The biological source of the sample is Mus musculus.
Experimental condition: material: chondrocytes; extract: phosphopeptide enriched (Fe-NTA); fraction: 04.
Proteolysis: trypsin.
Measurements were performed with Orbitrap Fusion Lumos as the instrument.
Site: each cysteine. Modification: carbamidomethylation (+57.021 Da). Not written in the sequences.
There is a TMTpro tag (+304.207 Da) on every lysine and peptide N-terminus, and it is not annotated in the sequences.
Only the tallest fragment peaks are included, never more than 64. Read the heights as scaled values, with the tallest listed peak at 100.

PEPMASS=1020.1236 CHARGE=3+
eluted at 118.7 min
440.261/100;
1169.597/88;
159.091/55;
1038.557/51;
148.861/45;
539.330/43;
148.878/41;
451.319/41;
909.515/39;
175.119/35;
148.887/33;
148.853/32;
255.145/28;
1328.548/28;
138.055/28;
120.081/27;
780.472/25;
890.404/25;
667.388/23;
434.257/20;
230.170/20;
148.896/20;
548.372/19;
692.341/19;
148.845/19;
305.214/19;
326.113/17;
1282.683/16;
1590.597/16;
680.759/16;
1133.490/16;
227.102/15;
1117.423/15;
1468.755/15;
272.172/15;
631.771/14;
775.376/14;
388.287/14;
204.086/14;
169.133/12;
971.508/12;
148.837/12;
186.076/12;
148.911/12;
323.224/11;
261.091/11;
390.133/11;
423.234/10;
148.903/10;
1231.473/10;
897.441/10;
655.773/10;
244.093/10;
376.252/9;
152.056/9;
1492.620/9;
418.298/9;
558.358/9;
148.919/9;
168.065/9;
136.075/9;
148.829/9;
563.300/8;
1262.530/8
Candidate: EEET[+79.9663]DENETEWLMEEIQVPAPR
Confidence: 99%
Close rivals: none in contention
Calculated monoisotopic mass: 3057.3487 Da
Cleavages seen: 16 of 21
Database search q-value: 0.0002
Protein match: Cation-independent mannose-6-phosphate receptor (Igf2r, Q07113)
Location: 2349-2370
Species: Mus musculus
Order not shown by the fragments: T4-E6, E8-E10, P19-A20
Ions assigned: y4 = 440.26, y10 = 1169.60, imm(W) = 159.09, y9 = 1038.56, y5 = 539.33, y8 = 909.52, y1 = 175.12, y2-NH3 = 255.15, y7 = 780.47, b5-H3PO4 = 890.40, y6 = 667.39, b1 = 434.26, b3 = 692.34, cleaved tag = 305.21, y11 = 1282.68, b10 = 1590.60, b7-H3PO4 = 1133.49, b6 = 1117.42, y12 = 1468.76, y2 = 272.17, b4-H3PO4 = 775.38, int. ME = 261.09, int. MEE = 390.13, y4-NH3 = 423.23, b7 = 1231.47, int. EN = 244.09, b10-H3PO4 = 1492.62, b2 = 563.30, b8-H3PO4 = 1262.53